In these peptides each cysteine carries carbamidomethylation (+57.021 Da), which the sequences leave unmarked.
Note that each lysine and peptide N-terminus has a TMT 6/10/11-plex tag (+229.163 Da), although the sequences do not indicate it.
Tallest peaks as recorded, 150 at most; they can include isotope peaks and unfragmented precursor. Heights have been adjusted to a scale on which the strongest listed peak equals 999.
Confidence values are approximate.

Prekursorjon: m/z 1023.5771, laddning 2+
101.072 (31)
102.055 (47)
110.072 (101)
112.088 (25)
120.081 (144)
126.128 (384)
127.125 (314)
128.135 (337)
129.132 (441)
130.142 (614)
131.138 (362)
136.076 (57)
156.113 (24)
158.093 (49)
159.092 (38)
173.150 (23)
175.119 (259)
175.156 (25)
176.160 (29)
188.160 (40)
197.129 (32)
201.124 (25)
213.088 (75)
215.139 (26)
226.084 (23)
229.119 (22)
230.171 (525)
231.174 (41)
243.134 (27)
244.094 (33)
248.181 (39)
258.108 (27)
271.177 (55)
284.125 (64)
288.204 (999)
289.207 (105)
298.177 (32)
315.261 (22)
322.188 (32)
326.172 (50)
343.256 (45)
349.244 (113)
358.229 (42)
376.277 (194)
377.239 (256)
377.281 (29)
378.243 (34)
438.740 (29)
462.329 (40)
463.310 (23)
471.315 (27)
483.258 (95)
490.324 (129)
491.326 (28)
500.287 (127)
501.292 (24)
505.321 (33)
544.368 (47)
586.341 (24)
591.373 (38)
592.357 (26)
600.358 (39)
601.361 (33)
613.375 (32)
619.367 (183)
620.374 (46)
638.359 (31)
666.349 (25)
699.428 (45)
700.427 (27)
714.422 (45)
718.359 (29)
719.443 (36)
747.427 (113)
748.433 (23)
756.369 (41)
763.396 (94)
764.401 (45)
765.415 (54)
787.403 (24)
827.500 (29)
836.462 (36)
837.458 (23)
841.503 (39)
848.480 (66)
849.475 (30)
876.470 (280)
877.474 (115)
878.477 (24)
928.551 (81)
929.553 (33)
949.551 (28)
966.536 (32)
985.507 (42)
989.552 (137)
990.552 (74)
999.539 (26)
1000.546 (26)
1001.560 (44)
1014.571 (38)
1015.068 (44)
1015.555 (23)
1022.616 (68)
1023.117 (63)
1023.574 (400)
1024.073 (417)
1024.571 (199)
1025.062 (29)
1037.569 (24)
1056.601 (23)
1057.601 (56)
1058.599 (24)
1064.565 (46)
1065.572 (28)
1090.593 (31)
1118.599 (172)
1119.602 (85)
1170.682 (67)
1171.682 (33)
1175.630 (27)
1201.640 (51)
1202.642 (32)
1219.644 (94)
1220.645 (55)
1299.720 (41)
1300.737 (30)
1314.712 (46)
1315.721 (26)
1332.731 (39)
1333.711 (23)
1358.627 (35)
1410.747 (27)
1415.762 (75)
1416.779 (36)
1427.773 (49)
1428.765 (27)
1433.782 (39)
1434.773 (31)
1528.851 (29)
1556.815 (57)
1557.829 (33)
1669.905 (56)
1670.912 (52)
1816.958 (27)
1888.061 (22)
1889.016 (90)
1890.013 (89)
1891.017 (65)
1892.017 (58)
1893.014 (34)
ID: FLEQELETITIPDLR
How sure: 99%
Formula: C90[13C]4H153N20[15N]O29 | Monoisotopic mass: 2045.1248 Da | Explained intensity: 77% | Bond coverage: 13 of 14 | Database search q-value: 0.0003 | Protein: Phospholipid transfer protein (PLTP, P55058) | Protein's organism: Homo sapiens | Precursor neutral mass: 2045.140 Da | Order not shown by the fragments: P12-D13
Peaks accounted for: 101.072 [immonium Q], 102.055 [immonium E], 112.088 [immonium R-NH3], 120.081 [immonium F], 126.128 [reporter ion], 127.125 [reporter ion], 128.135 [reporter ion], 129.132 [reporter ion], 130.142 [reporter ion], 131.138 [reporter ion], 158.093 [y1-NH3], 175.119 [y1], 197.129 [int(TI-H2O)], 201.124 [int(DL-CO)], 213.088 [int(PD)], 215.139 [int(TI)], 229.119 [int(DL)], 230.171 [whole tag], 231.174 [whole tag iso1], 243.134 [int(LE)], 258.108 [int(EQ)], 271.177 [y2-NH3], 288.204 [y2], 289.207 [y2 iso1], 326.172 [int(IPD)], 349.244 [a1], 377.239 [b1], 378.243 [b1 iso1], 462.329 [a2], 483.258 [y4-NH3], 490.324 [b2], 491.326 [b2 iso1], 500.287 [y4], 501.292 [y4 iso1], 591.373 [a3], 613.375 [y5], 619.367 [b3], 620.374 [b3 iso1], 714.422 [y6], 747.427 [b4], 748.433 [b4 iso1], 827.500 [y7], 848.480 [a5], 876.470 [b5], 877.474 [b5 iso1], 878.477 [b5 iso2], 928.551 [y8], 929.553 [y8 iso1], 989.552 [b6], 990.552 [b6 iso1], 1014.571 [prec-H2O++], 1015.068 [prec-H2O++ iso1], 1023.574 [prec++], 1024.073 [prec++ iso1], 1024.571 [prec++ iso2], 1057.601 [y9], 1058.599 [y9 iso1], 1118.599 [b7], 1119.602 [b7 iso1], 1170.682 [y10], 1171.682 [y10 iso1], 1201.640 [b8-H2O], 1202.642 [b8-H2O iso1], 1219.644 [b8], 1220.645 [b8 iso1], 1299.720 [y11], 1314.712 [b9-H2O], 1315.721 [b9-H2O iso1], 1332.731 [b9], 1410.747 [y12-NH3], 1415.762 [b10-H2O], 1427.773 [y12], 1428.765 [y12 iso1], 1433.782 [b10], 1528.851 [b11-H2O], 1556.815 [y13], 1557.829 [y13 iso1], 1669.905 [y14], 1670.912 [y14 iso1]
Likely interfering peptide: VEQIAAIAQELNELDYHDAVNVNDR [z=3] - 586.341 [b3], 699.428 [b4], 787.403 [y7], 841.503 [b6]

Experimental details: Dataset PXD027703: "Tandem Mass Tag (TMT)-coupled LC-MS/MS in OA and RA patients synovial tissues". Sample origin: Homo sapiens. The sample: run type: fraction series; material: synovial tissue; mixed groups: rheumatoid arthritis pools and osteoarthritis pools; extract: high pH reversed-phase peptide fraction. The proteins were cleaved with trypsin. The instrument was Q Exactive, and the fragmentation method was HCD.